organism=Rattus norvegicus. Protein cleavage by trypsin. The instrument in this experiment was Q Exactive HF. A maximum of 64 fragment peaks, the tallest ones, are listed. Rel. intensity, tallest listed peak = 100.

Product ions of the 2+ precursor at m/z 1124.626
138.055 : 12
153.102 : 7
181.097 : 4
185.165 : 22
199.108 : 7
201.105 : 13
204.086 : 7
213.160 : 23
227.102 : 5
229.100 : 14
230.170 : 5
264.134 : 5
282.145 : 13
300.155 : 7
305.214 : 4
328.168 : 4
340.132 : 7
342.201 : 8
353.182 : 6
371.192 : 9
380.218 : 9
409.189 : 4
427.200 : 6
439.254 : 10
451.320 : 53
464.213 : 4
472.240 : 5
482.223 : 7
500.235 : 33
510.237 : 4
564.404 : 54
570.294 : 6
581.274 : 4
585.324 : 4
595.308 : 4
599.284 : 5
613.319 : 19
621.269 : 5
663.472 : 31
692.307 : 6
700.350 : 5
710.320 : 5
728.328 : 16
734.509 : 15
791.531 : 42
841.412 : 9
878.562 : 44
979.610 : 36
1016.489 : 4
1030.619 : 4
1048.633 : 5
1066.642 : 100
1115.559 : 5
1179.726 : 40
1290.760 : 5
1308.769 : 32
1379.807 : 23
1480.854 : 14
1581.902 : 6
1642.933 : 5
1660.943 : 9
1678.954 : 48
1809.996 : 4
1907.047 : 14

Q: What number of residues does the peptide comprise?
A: Number of residues: 19.

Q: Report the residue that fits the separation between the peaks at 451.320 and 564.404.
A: The two peaks differ by 113.084; this matches leucine or isoleucine (L/I), residue mass 113.084.

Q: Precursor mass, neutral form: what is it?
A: With 1.00728 as the proton mass, (m/z − 1.00728) × 2 = 2247.237 Da.

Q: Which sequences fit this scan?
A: VLEPMPTTAEISTSGAVLK[TMTpro]
Probability correct: 99%
Alternative assignments: none in contention

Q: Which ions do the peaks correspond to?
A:
ion	m/z
y8	1066.642
y2	564.404
y1	451.320
y14	1678.954
y6	878.562
y5	791.531
y9	1179.726
y7	979.610
PTTAE internal	500.235
y10	1308.769
y3	663.472
b2	213.160
y11	1379.807
a2	185.165
PTTAEI internal	613.319
y4	734.509
PM internal	229.100
y16	1907.047
y12	1480.854
PM-CO internal	201.105
PTT-H2O internal	282.145
b4	439.254
y14-H2O	1660.943
PTTA internal	371.192
b3	342.201
PT internal	199.108
PTT internal	300.155
PMPT internal	427.200
y13	1581.902
b5	570.294
y10-H2O	1290.760
y8-H2O	1048.633
PMPTTA internal	599.284
EP internal	227.102
y15	1809.996
PT-H2O internal	181.097
tag ion	305.214

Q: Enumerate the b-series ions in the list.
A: b2, b3, b4 and b5.

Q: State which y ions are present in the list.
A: y1, y2, y3, y4, y5, y6, y7, y8, y9, y10, y11, y12, y13, y14, y15 and y16.

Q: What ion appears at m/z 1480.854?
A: The signal at m/z 1480.854 corresponds to y12, namely the last 12 residues (TAEISTSGAVLK), charge 1+.

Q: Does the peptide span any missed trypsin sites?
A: Count: 0.